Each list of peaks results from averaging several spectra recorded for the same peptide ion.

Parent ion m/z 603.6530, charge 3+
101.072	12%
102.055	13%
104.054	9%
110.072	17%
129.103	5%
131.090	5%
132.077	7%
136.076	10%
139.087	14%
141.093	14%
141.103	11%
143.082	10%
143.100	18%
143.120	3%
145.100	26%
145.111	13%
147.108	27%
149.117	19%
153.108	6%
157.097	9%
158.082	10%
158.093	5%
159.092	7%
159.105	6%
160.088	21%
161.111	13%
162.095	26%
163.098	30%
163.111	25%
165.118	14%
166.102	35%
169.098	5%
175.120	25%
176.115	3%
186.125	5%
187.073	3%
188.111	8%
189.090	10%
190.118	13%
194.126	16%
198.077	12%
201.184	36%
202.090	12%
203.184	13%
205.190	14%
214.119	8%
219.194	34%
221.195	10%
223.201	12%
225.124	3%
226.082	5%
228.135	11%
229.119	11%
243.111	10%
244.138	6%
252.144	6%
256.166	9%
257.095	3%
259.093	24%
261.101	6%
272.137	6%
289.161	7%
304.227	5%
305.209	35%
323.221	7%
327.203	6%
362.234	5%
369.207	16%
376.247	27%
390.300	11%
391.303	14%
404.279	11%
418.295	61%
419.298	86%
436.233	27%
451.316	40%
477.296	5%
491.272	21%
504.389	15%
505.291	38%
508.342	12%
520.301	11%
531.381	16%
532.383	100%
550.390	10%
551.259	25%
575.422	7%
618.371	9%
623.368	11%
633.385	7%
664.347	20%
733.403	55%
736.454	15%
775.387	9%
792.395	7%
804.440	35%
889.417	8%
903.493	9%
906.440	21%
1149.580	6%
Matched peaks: imm Q (101.072); imm E (102.055); y1-NH3 (158.093); y1 (175.120); y2-NH3 (272.137); y2 (289.161); intact tag (305.209); b1 (376.247); y3 (436.233); a2 (477.296); b2 (505.291); y4 (551.259); b3 (618.371); y5 (664.347); b4 (733.403); y6-NH3 (775.387); y6 (792.395); b5 (804.440); y7-NH3 (889.417); b6 (903.493); y7 (906.440)
Proposed sequence: [iTRAQ8plex]-AELDAVNQLDFNR
Confidence in the match: firm, 99%
Formula: C71[13C]7H125N22[15N]O26
Protein: Uncharacterized protein YegU (yegU, P76418)
Location: 307-319

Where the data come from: In terms of species, the sample is from Escherichia coli. Spectra were acquired by HCD fragmentation.